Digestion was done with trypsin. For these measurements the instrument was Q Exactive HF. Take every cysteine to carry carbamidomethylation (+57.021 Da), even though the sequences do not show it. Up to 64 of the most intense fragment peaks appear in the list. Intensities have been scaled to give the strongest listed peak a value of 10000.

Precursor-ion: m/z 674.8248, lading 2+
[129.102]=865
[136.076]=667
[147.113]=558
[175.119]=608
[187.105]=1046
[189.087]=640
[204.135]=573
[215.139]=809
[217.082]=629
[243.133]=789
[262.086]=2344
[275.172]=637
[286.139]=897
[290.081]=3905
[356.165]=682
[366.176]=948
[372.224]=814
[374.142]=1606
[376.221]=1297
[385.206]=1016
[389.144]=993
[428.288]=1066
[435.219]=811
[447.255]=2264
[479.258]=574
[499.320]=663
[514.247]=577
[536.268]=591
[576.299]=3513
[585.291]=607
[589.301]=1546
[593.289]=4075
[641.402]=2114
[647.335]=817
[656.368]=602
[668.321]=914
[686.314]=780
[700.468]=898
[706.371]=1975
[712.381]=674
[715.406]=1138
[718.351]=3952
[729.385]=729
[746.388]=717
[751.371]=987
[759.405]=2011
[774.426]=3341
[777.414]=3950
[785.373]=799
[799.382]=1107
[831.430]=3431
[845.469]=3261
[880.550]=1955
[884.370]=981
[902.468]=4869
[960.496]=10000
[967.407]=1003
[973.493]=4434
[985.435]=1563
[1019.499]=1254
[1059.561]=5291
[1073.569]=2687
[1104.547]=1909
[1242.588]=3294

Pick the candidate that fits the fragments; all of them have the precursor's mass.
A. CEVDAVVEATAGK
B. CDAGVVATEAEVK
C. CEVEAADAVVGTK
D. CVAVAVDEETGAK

Answer: A (CEVDAVVEATAGK).

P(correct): 99%
Interpreted peaks: 129.102 -> y1-18; 147.113 -> y1; 187.105 -> y2-17; 204.135 -> y2; 262.086 -> a2; 275.172 -> y3; 286.139 -> int VDA; 290.081 -> b2; 376.221 -> y4; 385.206 -> int VDAV; 389.144 -> b3; 447.255 -> y5; 576.299 -> y6; 774.426 -> y8; 845.469 -> y9; 884.370 -> b8-18; 960.496 -> y10; 1059.561 -> y11
Likely co-fragmented peptide: ELMAAIETGQQR (2+), giving 175.119 -> y1; 243.133 -> b2; 589.301 -> y5; 718.351 -> y6; 831.430 -> y7; 902.468 -> y8; 1104.547 -> y10